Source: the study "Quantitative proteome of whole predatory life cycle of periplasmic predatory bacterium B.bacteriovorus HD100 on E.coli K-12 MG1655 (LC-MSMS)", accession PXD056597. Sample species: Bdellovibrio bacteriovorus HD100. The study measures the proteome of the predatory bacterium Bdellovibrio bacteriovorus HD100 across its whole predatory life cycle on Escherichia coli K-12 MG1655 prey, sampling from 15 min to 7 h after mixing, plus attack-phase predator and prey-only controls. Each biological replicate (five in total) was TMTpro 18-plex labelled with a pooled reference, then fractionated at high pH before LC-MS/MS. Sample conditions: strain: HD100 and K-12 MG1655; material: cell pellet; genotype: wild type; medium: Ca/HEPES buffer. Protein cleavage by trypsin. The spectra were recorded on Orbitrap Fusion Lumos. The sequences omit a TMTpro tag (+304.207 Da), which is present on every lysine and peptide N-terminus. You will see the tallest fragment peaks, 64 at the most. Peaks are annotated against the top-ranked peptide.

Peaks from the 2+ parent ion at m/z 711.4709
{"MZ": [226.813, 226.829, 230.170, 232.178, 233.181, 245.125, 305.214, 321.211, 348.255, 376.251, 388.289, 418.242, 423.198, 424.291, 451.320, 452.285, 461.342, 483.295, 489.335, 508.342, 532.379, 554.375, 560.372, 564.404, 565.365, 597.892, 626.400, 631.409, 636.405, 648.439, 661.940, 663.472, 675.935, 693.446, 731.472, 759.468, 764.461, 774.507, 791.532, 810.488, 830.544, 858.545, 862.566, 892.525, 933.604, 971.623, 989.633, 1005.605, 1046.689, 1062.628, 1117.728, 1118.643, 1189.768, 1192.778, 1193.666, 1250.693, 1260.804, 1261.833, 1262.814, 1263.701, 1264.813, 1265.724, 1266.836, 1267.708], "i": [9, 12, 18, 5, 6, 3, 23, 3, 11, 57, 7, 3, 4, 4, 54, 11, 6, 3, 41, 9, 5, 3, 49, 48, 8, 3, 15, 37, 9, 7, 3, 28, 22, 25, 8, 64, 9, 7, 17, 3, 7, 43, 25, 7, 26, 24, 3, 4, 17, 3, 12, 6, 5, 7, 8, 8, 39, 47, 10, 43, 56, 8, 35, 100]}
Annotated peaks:
tag ion 305.214
a1 348.255
b1 376.251
y1 451.320
a2 461.342
b2 489.335
a3 532.379
b3 560.372
y2 564.404
b4 631.409
y3 663.472
a5 731.472
b5 759.468
y4-NH3 774.507
y4 791.532
a6 830.544
b6 858.545
y5 862.566
y6 933.604
b7 971.623
y7 1046.689
Best candidate: ALAAQVLK
Chance of being right: 99%
PTMs: only the fixed ones | Molecular formula: C53[13C]14H118N12[15N]4O16 | Monoisotopic mass: 1420.9263 Da | Cleavages seen: 7 of 7 | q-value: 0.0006 | Protein match: Glutamine amidotransferase (B9G79_01210, A0A1Z3N468) | Position in protein: 89-96 | Precursor neutral mass: 1420.927 Da | Residues the ladder does not order: none
Likely interfering peptide: FIAQQLGVSR, charge 2, m/z 711.92; its peaks: y4 418.242, b2 565.365, b3 636.405, b4 764.461, b5 892.525, b6 1005.605, b7 1062.628